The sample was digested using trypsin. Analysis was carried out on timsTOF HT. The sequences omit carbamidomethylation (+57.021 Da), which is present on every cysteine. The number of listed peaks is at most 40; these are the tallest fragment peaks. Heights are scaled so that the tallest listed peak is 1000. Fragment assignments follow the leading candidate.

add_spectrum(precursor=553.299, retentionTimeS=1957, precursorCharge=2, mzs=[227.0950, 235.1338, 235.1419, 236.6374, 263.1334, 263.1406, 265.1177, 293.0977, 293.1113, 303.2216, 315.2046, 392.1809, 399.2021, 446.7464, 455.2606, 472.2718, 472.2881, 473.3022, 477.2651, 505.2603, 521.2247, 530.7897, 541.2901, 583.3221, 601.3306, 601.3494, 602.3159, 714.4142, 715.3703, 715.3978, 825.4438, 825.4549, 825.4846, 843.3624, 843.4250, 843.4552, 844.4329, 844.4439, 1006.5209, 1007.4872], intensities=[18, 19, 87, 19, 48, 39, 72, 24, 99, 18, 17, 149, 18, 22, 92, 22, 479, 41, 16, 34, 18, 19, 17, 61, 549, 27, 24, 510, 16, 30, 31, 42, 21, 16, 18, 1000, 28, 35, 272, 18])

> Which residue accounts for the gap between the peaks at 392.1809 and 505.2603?
Here the gap is 113.0794, a match for leucine or isoleucine (L/I) with its residue mass of 113.0841.

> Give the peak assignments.
235.14 (a2); 263.14 (b2); 265.12 (internal YE-28); 293.11 (internal YE); 392.18 (b3); 455.26 (y4-17); 472.29 (y4); 505.26 (b4); 583.32 (y5-18); 601.33 (y5); 714.41 (y6); 825.44 (y7-18); 843.46 (y7); 1006.52 (y8)

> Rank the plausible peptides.
VYEIEPVTR
ID confidence: very high, 99%

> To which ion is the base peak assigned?
What appears at m/z 843.4552 is y7, namely the last 7 residues (EIEPVTR), charge 1+.